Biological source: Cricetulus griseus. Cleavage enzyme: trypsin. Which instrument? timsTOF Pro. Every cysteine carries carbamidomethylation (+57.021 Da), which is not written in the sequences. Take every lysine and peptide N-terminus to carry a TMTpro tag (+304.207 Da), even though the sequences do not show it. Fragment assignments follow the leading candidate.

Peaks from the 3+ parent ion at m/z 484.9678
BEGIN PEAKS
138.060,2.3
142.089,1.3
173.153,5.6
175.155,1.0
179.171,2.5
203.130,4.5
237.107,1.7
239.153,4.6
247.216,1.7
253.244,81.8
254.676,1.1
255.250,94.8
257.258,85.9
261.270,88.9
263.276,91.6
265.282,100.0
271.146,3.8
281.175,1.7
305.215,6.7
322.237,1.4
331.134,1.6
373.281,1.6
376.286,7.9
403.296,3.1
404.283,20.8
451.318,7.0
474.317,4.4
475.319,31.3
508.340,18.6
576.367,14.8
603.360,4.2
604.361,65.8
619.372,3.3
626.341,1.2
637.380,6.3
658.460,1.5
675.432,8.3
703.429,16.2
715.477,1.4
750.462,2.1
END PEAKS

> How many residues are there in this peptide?
It has 8 residues.

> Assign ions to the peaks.
y1 +K 451.32, y2 +G 508.34, y2 2+ 254.68, y3 +E 637.38, y4 +L 750.46, b1 +V 404.28, b2 +A 475.32, b3 +E 604.36, b4 +V 703.43, y3-H2O 619.37, a1 376.29, a3 576.37, a4 675.43, cleaved tag 305.22

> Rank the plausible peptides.
1. VAEVLEGK | very strong